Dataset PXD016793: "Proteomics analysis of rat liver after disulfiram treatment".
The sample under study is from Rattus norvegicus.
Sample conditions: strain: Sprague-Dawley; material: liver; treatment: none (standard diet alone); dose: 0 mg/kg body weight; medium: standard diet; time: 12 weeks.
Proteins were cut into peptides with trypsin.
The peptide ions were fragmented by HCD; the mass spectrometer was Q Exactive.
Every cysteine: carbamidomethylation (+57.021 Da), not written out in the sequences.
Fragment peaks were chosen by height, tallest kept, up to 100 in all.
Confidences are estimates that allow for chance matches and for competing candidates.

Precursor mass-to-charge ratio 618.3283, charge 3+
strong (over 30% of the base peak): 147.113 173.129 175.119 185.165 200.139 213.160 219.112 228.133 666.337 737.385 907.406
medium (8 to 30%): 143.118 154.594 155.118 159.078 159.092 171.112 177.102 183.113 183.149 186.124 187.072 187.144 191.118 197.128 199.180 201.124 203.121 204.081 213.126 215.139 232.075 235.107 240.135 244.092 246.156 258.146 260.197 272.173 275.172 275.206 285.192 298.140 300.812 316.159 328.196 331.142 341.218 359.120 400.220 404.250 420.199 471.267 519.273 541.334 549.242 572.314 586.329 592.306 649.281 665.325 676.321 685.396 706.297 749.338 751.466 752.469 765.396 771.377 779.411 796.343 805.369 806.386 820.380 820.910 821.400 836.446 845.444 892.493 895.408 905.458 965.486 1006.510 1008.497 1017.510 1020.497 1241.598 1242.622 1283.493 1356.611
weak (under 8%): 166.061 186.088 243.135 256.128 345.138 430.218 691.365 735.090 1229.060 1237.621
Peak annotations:
y1 +K: 147.11
y2 +K: 275.21
y3 +E: 404.25
y4 +D: 519.27
y5 +F: 666.34
y6 +A: 737.39
y7 +V: 836.45
y8 +E: 965.49
y10 +FE: 1241.60
y11 +N(deam): 1356.61
y13++ +GK: 771.38
y14++ +V: 820.91
b2 +VL: 213.16
b9: 1017.51
a2: 185.17
internal VGK: 285.19
Likeliest peptide: VLVGKN(deam)FEEVAFDEKK
Probability: 0.98
PTMs: deamidation on N6; Calculated mass: 1851.9618 Da; Mass error: +0.7 ppm; Explained intensity: 26%; Protein's organism: Rattus norvegicus; Observed mass: 1851.963 Da